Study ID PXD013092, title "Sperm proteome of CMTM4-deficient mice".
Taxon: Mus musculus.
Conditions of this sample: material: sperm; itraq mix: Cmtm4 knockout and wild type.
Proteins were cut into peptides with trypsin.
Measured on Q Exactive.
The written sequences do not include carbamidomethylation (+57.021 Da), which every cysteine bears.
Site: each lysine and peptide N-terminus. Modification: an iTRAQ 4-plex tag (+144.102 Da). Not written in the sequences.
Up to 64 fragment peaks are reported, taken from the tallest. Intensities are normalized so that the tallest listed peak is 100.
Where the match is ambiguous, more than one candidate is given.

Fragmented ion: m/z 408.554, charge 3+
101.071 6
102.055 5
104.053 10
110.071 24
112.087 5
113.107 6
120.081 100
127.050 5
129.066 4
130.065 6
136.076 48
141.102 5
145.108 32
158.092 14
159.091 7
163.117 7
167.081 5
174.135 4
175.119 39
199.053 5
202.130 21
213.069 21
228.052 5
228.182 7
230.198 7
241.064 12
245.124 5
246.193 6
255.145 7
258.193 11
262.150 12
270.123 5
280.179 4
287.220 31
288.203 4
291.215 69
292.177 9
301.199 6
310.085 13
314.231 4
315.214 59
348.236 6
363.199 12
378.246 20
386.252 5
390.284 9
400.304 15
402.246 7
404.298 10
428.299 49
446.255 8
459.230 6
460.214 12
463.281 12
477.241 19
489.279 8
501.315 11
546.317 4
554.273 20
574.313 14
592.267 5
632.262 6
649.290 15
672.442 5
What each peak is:
175.119	y1
262.150	y2
363.199	y3
477.241	y4
592.267	y5
649.290	y6
202.130	b1
315.214	b2
428.299	b3
158.092	y1-NH3
245.124	y2-NH3
459.230	y4-H2O
460.214	y4-NH3
632.262	y6-NH3
174.135	a1
287.220	a2
400.304	a3
112.087	imm(R-NH3)
120.081	imm(F)
145.108	tag ion
Candidate sequences:
1. GILFGDNTSR: 0.99
Modifications: only the fixed ones
Formula: C50[13C]3H86N15[15N]O17
Intensity explained: 49%
Source protein: V-type proton ATPase subunit E 2 (Atp6v1e2, Q9D593)
Organism: Mus musculus